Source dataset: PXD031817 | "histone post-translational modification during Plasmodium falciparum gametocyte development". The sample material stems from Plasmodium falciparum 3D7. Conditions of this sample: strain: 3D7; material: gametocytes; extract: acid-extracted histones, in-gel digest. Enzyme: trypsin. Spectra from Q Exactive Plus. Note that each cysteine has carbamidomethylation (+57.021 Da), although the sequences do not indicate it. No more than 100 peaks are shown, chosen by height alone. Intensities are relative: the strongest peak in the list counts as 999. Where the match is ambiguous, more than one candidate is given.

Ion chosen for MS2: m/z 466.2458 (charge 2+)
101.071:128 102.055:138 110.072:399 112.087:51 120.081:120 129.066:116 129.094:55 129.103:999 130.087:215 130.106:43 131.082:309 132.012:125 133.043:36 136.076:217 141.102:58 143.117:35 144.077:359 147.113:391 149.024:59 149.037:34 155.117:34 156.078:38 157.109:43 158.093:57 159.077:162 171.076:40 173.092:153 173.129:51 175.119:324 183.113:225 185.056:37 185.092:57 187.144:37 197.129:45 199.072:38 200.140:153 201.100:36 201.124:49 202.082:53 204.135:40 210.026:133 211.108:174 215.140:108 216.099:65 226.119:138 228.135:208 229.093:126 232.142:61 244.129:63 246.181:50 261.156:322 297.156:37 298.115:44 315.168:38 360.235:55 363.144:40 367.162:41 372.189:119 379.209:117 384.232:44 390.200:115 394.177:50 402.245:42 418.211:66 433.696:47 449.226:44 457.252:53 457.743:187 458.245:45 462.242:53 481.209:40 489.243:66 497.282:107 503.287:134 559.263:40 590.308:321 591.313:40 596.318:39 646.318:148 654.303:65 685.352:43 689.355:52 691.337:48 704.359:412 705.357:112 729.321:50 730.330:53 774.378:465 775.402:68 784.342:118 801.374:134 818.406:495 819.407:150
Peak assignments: [(147.113, "y(1) +K"), (261.156, "y(2) +N"), (390.200, "y(3) +E"), (503.287, "y(4) +L"), (704.359, "y(6) +NS"), (818.406, "y(7) +N"), (228.135, "b(2) +IN"), (129.103, "y(1)-H2O"), (130.087, "y(1)-NH3"), (244.129, "y(2)-NH3"), (372.189, "y(3)-H2O"), (801.374, "y(7)-NH3"), (211.108, "b(2)-NH3"), (200.140, "a(2)"), (297.156, "NSL-H2O internal"), (315.168, "NSL internal"), (102.055, "E immonium"), (130.106, "y(1)-H2O 13C"), (705.357, "y(6) 13C"), (819.407, "y(7) 13C")]
Proposed peptides:
#1 INNSLENK, 99%
Modifications: none | Theoretical neutral mass: 930.4771 Da | Intensity explained: 39% | Species: Plasmodium falciparum